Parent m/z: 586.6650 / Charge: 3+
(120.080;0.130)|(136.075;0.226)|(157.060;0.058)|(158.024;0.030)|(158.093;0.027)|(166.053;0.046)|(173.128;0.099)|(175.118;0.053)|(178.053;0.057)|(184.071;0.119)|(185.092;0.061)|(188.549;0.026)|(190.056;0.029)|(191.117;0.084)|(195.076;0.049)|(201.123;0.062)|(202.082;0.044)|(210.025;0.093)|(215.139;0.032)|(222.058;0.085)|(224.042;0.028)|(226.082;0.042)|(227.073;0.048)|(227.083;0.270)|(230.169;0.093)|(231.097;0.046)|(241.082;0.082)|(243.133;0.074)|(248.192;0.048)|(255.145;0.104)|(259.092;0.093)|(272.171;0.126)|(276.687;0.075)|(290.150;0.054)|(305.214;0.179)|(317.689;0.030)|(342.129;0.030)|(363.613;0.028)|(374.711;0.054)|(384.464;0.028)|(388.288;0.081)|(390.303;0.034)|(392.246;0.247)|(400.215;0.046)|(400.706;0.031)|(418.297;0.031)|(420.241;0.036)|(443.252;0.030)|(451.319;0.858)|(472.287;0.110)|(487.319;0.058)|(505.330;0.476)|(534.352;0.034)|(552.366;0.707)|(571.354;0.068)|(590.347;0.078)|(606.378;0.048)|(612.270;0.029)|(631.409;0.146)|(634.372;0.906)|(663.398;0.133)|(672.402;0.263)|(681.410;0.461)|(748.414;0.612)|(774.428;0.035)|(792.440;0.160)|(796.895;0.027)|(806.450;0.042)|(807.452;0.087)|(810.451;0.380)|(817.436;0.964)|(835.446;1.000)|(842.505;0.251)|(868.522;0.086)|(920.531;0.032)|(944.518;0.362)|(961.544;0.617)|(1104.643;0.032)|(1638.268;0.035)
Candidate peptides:
1) (+304.21)-SLENSLEETK(+304.21): confident, 99%
Modifications: a TMTpro tag on the N-terminus and a TMTpro tag on K10
Precursor mass error: +1.6 ppm
Measured neutral mass: 1756.973 Da
Assigned peaks: {"173.128": "internal SL-CO", "184.071": "internal NS-H2O", "201.123": "internal SL", "202.082": "internal NS", "215.139": "internal LE-CO", "231.097": "internal ET", "241.082": "internal EE-H2O", "243.133": "internal LE", "259.092": "internal EE", "276.687": "y2(2+)", "305.214": "tag ion", "392.246": "b1", "451.319": "y1", "487.319": "b2-H2O", "505.330": "b2", "534.352": "y2-H2O", "552.366": "y2", "606.378": "a3", "634.372": "b3", "663.398": "y3-H2O", "681.410": "y3", "748.414": "b4", "792.440": "y4-H2O", "807.452": "a5", "810.451": "y4", "817.436": "b5-H2O", "835.446": "b5"}

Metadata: Organism(s): Rattus norvegicus. Experimental condition: material: primary neurons. The proteins underwent trypsin digestion. Spectrometer: Orbitrap Exploris 480. The peak lists were processed by MaxQuant, which moves fragments of known charge to their 1+ m/z.